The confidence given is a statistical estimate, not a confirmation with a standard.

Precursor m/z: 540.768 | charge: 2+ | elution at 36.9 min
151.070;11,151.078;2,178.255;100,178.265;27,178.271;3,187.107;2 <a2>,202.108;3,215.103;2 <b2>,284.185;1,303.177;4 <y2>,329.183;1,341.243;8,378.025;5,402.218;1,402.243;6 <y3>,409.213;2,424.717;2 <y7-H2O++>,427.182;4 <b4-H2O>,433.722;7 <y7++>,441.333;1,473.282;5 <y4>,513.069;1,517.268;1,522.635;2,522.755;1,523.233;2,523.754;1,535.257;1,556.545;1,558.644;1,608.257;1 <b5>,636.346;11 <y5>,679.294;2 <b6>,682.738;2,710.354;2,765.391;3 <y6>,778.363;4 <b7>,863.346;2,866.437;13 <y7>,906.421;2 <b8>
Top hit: DVTEYAVQR
Conf.: very high
Mods: none; Calculated monoisotopic mass: 1079.5247 Da; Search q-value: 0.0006; Source protein: TRIO and F-actin-binding protein (TRIOBP, Q9H2D6); Location: 1844-1852; Protein's organism: Homo sapiens; Precursor neutral mass: 1079.521 Da; Residues whose order the peaks leave open: D1-V2

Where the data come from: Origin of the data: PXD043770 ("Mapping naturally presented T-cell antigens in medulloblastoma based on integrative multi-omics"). Species of origin: Homo sapiens. Prep note: protease digestion skipped. How were the spectra acquired? On Orbitrap Fusion Lumos, using CID.